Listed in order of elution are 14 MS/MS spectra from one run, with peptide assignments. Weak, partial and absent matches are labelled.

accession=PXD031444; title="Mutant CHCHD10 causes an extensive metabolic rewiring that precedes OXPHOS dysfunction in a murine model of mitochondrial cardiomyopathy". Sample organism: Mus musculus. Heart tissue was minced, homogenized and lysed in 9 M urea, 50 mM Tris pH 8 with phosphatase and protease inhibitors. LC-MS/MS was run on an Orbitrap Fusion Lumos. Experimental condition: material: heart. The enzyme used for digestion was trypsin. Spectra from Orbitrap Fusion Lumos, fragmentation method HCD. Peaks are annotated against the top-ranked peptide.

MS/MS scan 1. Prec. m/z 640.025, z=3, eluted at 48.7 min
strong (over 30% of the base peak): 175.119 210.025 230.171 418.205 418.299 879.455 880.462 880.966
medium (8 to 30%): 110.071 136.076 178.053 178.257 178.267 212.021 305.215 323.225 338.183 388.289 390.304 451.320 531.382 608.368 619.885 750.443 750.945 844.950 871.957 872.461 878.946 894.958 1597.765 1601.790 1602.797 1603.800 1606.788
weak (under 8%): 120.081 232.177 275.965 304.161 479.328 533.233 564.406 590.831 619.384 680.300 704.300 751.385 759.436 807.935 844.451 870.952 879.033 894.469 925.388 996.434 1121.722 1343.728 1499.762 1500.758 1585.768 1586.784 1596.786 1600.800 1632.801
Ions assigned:
175.119  y1 +R
304.161  y2 +E
418.205  y3 +N
533.233  y4 +D
680.300  y5 +F
1499.762  y9
418.299  b1 +[+304.2071]-I
531.382  b2 +I
619.384  b5^2+ +C[+57.0215]NK[+304.2071]
390.304  a1
120.081  imm. F
305.215  cleaved tag
619.885  b5^2+ iso1
1500.758  y9 iso1
ID: [+304.2071]-IIC[+57.0215]NK[+304.2071]FDNER picked at isotope +1
Certainty: 0.99
Modified residues: a TMTpro tag on the N-terminus, carbamidomethylation on C3 and a TMTpro tag on K5
Share of listed intensity explained: 23%
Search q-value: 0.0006
Precursor neutral mass: 1917.053 Da (M+1 peak)
Order not fixed by the main ion series: C3-K5

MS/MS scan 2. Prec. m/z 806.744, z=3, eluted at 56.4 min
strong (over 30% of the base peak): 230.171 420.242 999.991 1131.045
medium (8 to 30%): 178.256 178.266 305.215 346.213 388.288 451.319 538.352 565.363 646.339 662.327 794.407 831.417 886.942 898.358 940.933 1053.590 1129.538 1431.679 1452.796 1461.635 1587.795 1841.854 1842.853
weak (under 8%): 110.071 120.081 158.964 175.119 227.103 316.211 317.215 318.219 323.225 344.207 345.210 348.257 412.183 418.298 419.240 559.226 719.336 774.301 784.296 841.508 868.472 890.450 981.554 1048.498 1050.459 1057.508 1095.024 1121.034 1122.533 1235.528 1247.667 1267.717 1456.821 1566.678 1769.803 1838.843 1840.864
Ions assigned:
451.319  y1 +K[+304.2071]
538.352  y2 +S
868.472  y6
981.554  y7 +L
1587.795  y13
794.407  y13^2+
886.942  y15^2+ +GQ
999.991  y17^2+ +PE
420.242  b1 +[+304.2071]-D
646.339  b3 +PE
831.417  b5 +GQ
412.183  internal PEGQ
305.215  cleaved tag
ID: [+304.2071]-DPEGQPGGELMLGGTDSK[+304.2071] + a sodium ion in place of a proton (+21.982 Da) (site open)
Certainty: 0.40
Precursor neutral mass: 2417.210 Da

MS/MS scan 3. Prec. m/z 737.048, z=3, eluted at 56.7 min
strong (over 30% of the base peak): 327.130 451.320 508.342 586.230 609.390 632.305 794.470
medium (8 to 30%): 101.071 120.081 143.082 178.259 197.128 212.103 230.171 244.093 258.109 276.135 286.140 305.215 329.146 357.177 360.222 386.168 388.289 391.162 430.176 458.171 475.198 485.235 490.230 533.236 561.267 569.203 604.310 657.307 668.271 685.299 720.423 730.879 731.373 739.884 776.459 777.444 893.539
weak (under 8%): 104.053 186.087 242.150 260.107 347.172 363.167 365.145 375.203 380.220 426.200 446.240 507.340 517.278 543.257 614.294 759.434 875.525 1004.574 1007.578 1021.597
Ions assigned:
451.320  y1 +K[+304.2071]
508.342  y2 +G
609.390  y3 +T
794.470  y5 +GQ
893.539  y6 +V
1021.597  y7 +Q
739.884  y11^2+
143.082  b2 +AA
242.150  b3 +V
357.177  b4 +D
485.235  b6 +AG
632.305  b7 +F
731.373  b8 +V
720.423  y4-NH3
360.222  y4-H2O^2+
776.459  y5-H2O
777.444  y5-NH3
875.525  y6-H2O
1004.574  y7-NH3
730.879  y11-H2O^2+
614.294  b7-H2O
604.310  a7
186.087  internal GQ
197.128  internal VP
212.103  internal PN
244.093  internal DAG
260.107  internal MQ
276.135  internal AGF
286.140  internal AVD
327.130  internal PND
375.203  internal AGFV
391.162  internal DAGF
426.200  internal VPND
458.171  internal PNDM
586.230  internal PNDMQ
685.299  internal PNDMQV
101.071  imm. Q
104.053  imm. M
120.081  imm. F
305.215  cleaved tag
ID: AAVDAGFVPNDMQVGQTGK[+304.2071]
Certainty: 0.99
Modified residues: a TMTpro tag on K19
Share of listed intensity explained: 78%
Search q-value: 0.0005
Precursor neutral mass: 2208.122 Da
Order not fixed by the main ion series: A5-G6, P9-M12, G15-Q16

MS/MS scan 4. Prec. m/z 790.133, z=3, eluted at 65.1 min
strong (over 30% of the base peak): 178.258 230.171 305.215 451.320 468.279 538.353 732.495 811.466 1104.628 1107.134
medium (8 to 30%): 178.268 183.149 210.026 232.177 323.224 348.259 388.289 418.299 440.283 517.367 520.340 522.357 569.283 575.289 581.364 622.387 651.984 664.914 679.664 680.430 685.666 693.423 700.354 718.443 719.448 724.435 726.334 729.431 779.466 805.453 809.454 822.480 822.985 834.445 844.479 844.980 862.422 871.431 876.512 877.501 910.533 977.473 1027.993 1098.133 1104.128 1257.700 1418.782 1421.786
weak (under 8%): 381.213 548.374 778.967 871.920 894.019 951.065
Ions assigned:
451.320  y1 +K[+304.2071]
538.353  y2 +S
724.435  y3 +W
811.466  y4 +S
910.533  y5 +V
844.479  y9^2+
894.019  y10^2+ +V
468.279  b1 +[+304.2071]-Y
581.364  b2 +L
680.430  b3 +V
664.914  b6^2+ +SK[+304.2071]E
729.431  b7^2+ +E
778.967  b8^2+ +V
822.480  b9^2+ +S
520.340  y2-H2O
440.283  a1
732.495  internal LVSK[+304.2071]
305.215  cleaved tag
779.466  b8^2+ iso1
822.985  b9^2+ iso1
844.980  y9^2+ iso1
ID: [+304.2071]-YLVSK[+304.2071]EEVSWSK[+304.2071] picked at isotope +1
Certainty: 0.99
Modified residues: a TMTpro tag on the N-terminus, a TMTpro tag on K5 and a TMTpro tag on K12
Share of listed intensity explained: 38%
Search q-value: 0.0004
Precursor neutral mass: 2367.377 Da (M+1 peak)
Order not fixed by the main ion series: S4-E6

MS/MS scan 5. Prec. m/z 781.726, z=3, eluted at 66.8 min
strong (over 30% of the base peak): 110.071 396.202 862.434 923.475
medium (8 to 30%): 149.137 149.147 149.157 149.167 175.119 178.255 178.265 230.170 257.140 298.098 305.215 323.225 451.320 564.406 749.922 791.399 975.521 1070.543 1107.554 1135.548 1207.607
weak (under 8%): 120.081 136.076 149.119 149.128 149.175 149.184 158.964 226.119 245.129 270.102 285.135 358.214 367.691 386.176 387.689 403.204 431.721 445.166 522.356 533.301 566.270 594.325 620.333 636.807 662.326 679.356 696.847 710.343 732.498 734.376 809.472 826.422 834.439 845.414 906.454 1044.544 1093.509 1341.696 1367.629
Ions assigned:
175.119  y1 +R
403.204  y3 +NN
566.270  y4 +Y
679.356  y5 +L
826.422  y6 +F
923.475  y7 +P
1070.543  y8 +F
1207.607  y9 +H
1367.629  y10 +C[+57.0215]
533.301  b3 +[+304.2071]-GGN
620.333  b4 +S
734.376  b5 +N
791.399  b6 +G
862.434  b7 +A
975.521  b8 +L
1135.548  b9 +C[+57.0215]
636.807  b10^2+ +H
710.343  b11^2+ +F
386.176  y3-NH3
662.326  y5-NH3
906.454  y7-NH3
845.414  b7-NH3
834.439  a7
1107.554  a9
245.129  internal FP
257.140  internal HF-CO
270.102  internal C[+57.0215]H-CO
285.135  internal HF
298.098  internal C[+57.0215]H
358.214  internal PFL
445.166  internal C[+57.0215]HF
110.071  imm. H
120.081  imm. F
136.076  imm. Y
305.215  cleaved tag
ID: [+304.2071]-GGNSNGALC[+57.0215]HFPFLYNNR picked at isotope +1
Certainty: 0.90
Modified residues: a TMTpro tag on the N-terminus and carbamidomethylation on C9
Share of listed intensity explained: 62%
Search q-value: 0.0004
Precursor neutral mass: 2342.156 Da (M+1 peak)
Order not fixed by the main ion series: G1-N3

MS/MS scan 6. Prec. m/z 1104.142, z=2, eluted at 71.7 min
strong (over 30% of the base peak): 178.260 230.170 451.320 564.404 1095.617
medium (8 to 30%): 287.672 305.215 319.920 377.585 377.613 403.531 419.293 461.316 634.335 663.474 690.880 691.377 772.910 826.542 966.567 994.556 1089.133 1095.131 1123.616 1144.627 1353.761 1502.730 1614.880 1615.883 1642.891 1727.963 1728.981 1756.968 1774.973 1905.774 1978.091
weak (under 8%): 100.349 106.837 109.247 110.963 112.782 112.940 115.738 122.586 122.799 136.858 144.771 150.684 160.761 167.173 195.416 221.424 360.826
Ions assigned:
451.320  y1 +K[+304.2071]
564.404  y2 +L
663.474  y3 +V
826.542  y4 +Y
461.316  b1 +[+304.2071]-R
994.556  b6
1123.616  b7 +E
634.335  b9^2+ +GS
690.880  b10^2+ +L
1642.891  b12 +YV
1614.880  y12-H2O
1615.883  y12-NH3
1727.963  y13-H2O
966.567  a6
1095.617  a7
1095.131  prec-NH3^2+
305.215  cleaved tag
691.377  b10^2+ iso1
ID: [+304.2071]-RLGFSEEGSLYVLK[+304.2071] picked at isotope +1
Certainty: 0.99
Modified residues: a TMTpro tag on the N-terminus and a TMTpro tag on K14
Share of listed intensity explained: 45%
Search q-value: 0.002
Precursor neutral mass: 2206.269 Da (M+1 peak)
Order not fixed by the main ion series: L2-E6, G8-S9

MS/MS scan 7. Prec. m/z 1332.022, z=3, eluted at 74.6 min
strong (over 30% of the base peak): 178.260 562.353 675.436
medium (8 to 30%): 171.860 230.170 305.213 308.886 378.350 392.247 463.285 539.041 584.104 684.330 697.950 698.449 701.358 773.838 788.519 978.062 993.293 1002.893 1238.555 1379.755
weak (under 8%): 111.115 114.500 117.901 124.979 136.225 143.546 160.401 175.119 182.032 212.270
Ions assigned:
175.119  y1 +R
701.358  y6
392.247  b1 +[+304.2071]-S
463.285  b2 +A
562.353  b3 +V
675.436  b4 +L
788.519  b5 +I
697.950  b8^2+ +SSK[+304.2071]
978.062  b13^2+
684.330  y6-NH3
305.213  cleaved tag
698.449  b8^2+ iso1
ID: [+304.2071]-SAVLISSK[+304.2071]PGC[+57.0215]FVAGADINM[+15.9949]LSSC[+57.0215]TTPQEATR picked at isotope +1
Certainty: 0.60
Alternative assignments: [+304.2071]-SAVLISSK[+304.2071]P[+15.9949]GC[+57.0215]FVAGADINMLSSC[+57.0215]TTPQEATR picked at isotope +1 (prob. 0.25)
Localization is not certain.
Precursor neutral mass: 3993.044 Da (M+1 peak)

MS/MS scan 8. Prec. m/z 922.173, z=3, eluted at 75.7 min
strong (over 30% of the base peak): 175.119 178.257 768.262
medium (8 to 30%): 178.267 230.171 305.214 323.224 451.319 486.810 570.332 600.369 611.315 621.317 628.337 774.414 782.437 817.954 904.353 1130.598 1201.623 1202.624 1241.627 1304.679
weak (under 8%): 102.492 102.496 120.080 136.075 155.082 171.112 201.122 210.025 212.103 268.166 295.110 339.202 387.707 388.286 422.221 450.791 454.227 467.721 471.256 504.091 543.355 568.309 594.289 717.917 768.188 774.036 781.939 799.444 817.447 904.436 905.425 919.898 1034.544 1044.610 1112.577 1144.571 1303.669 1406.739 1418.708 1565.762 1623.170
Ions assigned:
175.119  y1 +R
570.332  y5
799.444  y7 +TQ
1130.598  y10 +PSF
1201.623  y11 +A
450.791  b2^2+ +[+304.2071]-YK[+304.2071]
600.369  b5^2+ +ALD
781.939  b8^2+ +FSE
817.447  b9^2+ +A
1112.577  y10-H2O
339.202  internal QPL
120.080  imm. F
136.075  imm. Y
305.214  cleaved tag
782.437  b8^2+ iso1
817.954  b9^2+ iso1
1202.624  y11 iso1
ID: [+304.2071]-YK[+304.2071]ALDFSEAPSFTQPLANR picked at isotope +1
Certainty: 0.85
Modified residues: a TMTpro tag on the N-terminus and a TMTpro tag on K2
Share of listed intensity explained: 29%
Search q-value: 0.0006
Precursor neutral mass: 2763.497 Da (M+1 peak)
Order not fixed by the main ion series: Y1-K2, A3-D5, F6-E8, P10-F12, T13-Q14, P15-N18

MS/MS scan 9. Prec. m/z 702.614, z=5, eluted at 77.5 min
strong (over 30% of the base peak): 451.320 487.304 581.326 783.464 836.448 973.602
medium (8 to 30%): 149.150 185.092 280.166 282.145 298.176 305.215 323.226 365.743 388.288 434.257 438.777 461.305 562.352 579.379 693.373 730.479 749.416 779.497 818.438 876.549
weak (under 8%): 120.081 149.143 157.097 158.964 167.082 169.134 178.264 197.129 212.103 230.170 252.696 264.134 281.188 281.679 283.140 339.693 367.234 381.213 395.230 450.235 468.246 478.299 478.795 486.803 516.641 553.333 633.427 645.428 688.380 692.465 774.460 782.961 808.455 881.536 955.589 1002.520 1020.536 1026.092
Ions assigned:
451.320  y1 +K[+304.2071]
579.379  y2 +Q
692.465  y3 +L
779.497  y4 +S
876.549  y5 +P
438.777  y5^2+
973.602  y6 +P
487.304  y6^2+
434.257  b1 +[+304.2071]-E
581.326  b2 +F
749.416  b4 +PA
836.448  b5 +S
1020.536  b7 +PS
783.464  b9^2+ +IK[+304.2071]
1026.092  b14^2+
562.352  y2-NH3
281.679  y2-NH3^2+
955.589  y6-H2O
478.299  y6-H2O^2+
478.795  y6-NH3^2+
818.438  b5-H2O
1002.520  b7-H2O
774.460  b9-H2O^2+
553.333  a2
808.455  a5
157.097  internal SP-CO
167.082  internal SP-H2O
169.134  internal PV-CO
185.092  internal SP
197.129  internal PV
264.134  internal PPS-H2O
280.166  internal PSI-H2O
282.145  internal PPS
298.176  internal PSI
395.230  internal PPSL
633.427  internal SIK[+304.2071]
730.479  internal PSIK[+304.2071]
120.081  imm. F
305.215  cleaved tag
ID: [+304.2071]-EFPASPSIK[+304.2071]PVTTSLAQTAPPSLQK[+304.2071] picked at isotope +1
Certainty: 0.98
Modified residues: a TMTpro tag on the N-terminus, a TMTpro tag on K9 and a TMTpro tag on K25
Share of listed intensity explained: 78%
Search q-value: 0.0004
Precursor neutral mass: 3508.034 Da (M+1 peak)
Order not fixed by the main ion series: P3-A4, P6-S7, I8-K9, P10-S14, L15-A19

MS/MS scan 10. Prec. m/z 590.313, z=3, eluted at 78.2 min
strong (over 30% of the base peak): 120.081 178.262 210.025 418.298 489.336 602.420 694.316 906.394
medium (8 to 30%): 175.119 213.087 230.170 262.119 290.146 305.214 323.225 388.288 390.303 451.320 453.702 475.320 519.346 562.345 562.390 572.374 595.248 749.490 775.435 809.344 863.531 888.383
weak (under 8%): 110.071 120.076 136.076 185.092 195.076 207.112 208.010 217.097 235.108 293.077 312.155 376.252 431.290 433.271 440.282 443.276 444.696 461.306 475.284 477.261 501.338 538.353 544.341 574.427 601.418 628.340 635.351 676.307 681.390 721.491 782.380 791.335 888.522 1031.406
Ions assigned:
175.119  y1 +R
290.146  y2 +D
595.248  y4 +SW[+31.9898]
694.316  y5 +V
809.344  y6 +D
906.394  y7 +P
453.702  y7^2+
418.298  b1 +[+304.2071]-L
489.336  b2 +A
602.420  b3 +L
749.490  b4 +F
863.531  b5 +N
791.335  y6-H2O
888.383  y7-H2O
444.696  y7-H2O^2+
390.303  a1
574.427  a3
721.491  a4
185.092  internal PD-CO
213.087  internal PD
262.119  internal FN
312.155  internal PDV
120.081  imm. F
305.214  cleaved tag
ID: [+304.2071]-LALFNPDVSW[+31.9898]DR
Certainty: 0.90
Modified residues: a TMTpro tag on the N-terminus and dioxidation on W10
Share of listed intensity explained: 60%
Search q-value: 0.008
Precursor neutral mass: 1767.917 Da
Order not fixed by the main ion series: S9-W10

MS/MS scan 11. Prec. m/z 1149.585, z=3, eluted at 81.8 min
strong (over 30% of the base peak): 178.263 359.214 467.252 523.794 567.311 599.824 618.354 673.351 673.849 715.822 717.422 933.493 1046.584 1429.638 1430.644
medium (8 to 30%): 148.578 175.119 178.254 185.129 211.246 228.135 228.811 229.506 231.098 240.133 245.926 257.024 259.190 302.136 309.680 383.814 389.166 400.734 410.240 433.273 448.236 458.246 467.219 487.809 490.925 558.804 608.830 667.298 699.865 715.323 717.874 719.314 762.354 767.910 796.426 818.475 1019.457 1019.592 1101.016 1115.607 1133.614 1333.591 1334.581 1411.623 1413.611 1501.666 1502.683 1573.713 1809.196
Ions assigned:
175.119  y1 +R
448.236  y3 +LC[+57.0215]
762.354  y6 +NAE
1019.457  y9 +GEA
1429.638  y13
715.323  y13^2+
433.273  b1 +[+304.2071]-Q
618.354  b3 +NA
717.422  b4 +V
818.475  b5 +T
933.493  b6 +D
1046.584  b7 +L
1133.614  b8 +S
1411.623  y13-H2O
1115.607  b8-H2O
228.135  internal AVG
240.133  internal AAP
302.136  internal TEA
389.166  internal STEA
715.822  y13^2+ iso1
1430.644  y13 iso1
ID: [+304.2071]-QNAVTDLSTEAVGVAIAAPPSEGEANAELC[+57.0215]R picked at isotope +2
Certainty: 0.90
Modified residues: a TMTpro tag on the N-terminus and carbamidomethylation on C30
Share of listed intensity explained: 42%
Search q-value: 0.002
Precursor neutral mass: 3445.733 Da (M+2 peak)
Order not fixed by the main ion series: N2-A3, T9-A18, P19-E22, G23-A25, N26-E28, L29-C30

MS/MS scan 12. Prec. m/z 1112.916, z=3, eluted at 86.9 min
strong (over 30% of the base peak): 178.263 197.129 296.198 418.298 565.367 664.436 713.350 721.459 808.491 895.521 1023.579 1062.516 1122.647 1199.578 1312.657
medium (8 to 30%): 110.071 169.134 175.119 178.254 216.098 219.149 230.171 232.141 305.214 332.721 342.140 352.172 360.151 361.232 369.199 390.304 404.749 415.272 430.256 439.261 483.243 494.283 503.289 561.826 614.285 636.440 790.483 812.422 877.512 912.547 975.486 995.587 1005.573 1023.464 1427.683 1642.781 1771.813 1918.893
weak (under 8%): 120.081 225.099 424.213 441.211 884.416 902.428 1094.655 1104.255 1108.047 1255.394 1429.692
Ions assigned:
175.119  y1 +R
232.141  y2 +G
369.199  y3 +H
483.243  y4 +N
614.285  y5 +M
713.350  y6 +V
812.422  y7 +V
975.486  y8 +Y
1062.516  y9 +S
1199.578  y10 +H
1312.657  y11 +L
1427.683  y12 +D
1642.781  y14 +NT
1771.813  y15 +E
1918.893  y16 +F
418.298  b1 +[+304.2071]-I
565.367  b2 +F
664.436  b3 +V
721.459  b4 +G
808.491  b5 +S
895.521  b6 +S
1023.579  b7 +Q
1122.647  b8 +V
352.172  y3-NH3
790.483  b5-H2O
877.512  b6-H2O
1005.573  b7-H2O
390.304  a1
636.440  a3
995.587  a7
1094.655  a8
169.134  internal VP-CO
197.129  internal VP
216.098  internal SQ
225.099  internal HS
296.198  internal VPV
360.151  internal GSSQ
110.071  imm. H
120.081  imm. F
305.214  cleaved tag
ID: [+304.2071]-IFVGSSQVPVVFENTDLHSYVVMNHGR picked at isotope +1
Certainty: 0.99
Modified residues: a TMTpro tag on the N-terminus
Share of listed intensity explained: 78%
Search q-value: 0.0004
Precursor neutral mass: 3335.726 Da (M+1 peak)
Order not fixed by the main ion series: P9-V11, N14-T15

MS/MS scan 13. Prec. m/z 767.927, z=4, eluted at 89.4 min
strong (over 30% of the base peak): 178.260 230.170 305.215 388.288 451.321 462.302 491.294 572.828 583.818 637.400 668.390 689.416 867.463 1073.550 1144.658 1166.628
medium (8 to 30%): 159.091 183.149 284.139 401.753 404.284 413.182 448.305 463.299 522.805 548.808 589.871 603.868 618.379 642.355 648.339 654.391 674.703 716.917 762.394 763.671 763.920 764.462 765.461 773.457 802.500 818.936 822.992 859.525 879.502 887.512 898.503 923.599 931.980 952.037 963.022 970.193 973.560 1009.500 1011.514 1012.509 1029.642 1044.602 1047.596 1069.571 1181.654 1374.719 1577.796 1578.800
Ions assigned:
451.321  y1 +K[+304.2071]
637.400  y2 +W
765.461  y3 +Q
879.502  y4 +N
1047.596  y6 +PA
572.828  y7^2+ +P
648.339  y8^2+ +E[+21.9819]
762.394  y10^2+ +VE
818.936  y11^2+ +L
867.463  y12^2+ +P
931.980  y13^2+ +E
1073.550  y15^2+ +PW
491.294  b1 +[+304.2071]-W
923.599  b2 +K[+304.2071]
462.302  b2^2+
603.868  b4^2+ +PW
668.390  b5^2+ +E
716.917  b6^2+ +P
773.457  b7^2+ +L
822.992  b8^2+ +V
887.512  b9^2+ +E
963.022  b10^2+ +E[+21.9819]
463.299  a1
763.671  prec-NH3^4+
284.139  internal PW
413.182  internal PWE
159.091  imm. W
305.215  cleaved tag
763.920  prec-NH3^4+ iso1
ID: [+304.2071]-WK[+304.2071]PWEPLVEEPPANQWK[+304.2071] and a sodium ion in place of a proton (+21.982 Da), position not fixed by the fragments
Certainty: 0.90
Precursor neutral mass: 3067.679 Da

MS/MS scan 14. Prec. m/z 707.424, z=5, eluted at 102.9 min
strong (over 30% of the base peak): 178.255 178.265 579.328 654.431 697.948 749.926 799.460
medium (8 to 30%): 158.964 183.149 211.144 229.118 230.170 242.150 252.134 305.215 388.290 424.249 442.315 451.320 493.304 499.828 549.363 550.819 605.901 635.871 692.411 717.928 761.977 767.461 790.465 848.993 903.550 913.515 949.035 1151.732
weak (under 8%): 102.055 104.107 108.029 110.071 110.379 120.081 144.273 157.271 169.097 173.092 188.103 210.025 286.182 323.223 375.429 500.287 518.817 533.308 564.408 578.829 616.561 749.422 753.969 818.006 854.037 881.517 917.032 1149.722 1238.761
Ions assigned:
451.320  y1 +K[+304.2071]
442.315  y2^2+ +K[+304.2071]
499.828  y3^2+ +D
549.363  y4^2+ +V
605.901  y5^2+ +L
654.431  y6^2+ +P
697.948  y7^2+ +S
761.977  y8^2+ +Q
854.037  y10^2+ +AL
493.304  b3^2+ +[+304.2071]-M[+15.9949]TK[+304.2071]
550.819  b4^2+ +D
579.328  b5^2+ +G
635.871  b6^2+ +L
692.411  b7^2+ +L
749.926  b8^2+ +D
799.460  b9^2+ +V
848.993  b10^2+ +V
913.515  b11^2+ +E
949.035  b12^2+ +A
183.149  internal PL-CO
211.144  internal PL
229.118  internal LD
242.150  internal LQ
102.055  imm. E
305.215  cleaved tag
ID: [+304.2071]-M[+15.9949]TK[+304.2071]DGLLDVVEALQSPLVDK[+304.2071]K[+304.2071] picked at isotope +1
Certainty: 0.99
Modified residues: a TMTpro tag on the N-terminus, oxidation on M1, a TMTpro tag on K3, a TMTpro tag on K20 and a TMTpro tag on K21
Share of listed intensity explained: 59%
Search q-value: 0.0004
Precursor neutral mass: 3532.084 Da (M+1 peak)
Order not fixed by the main ion series: M1-K3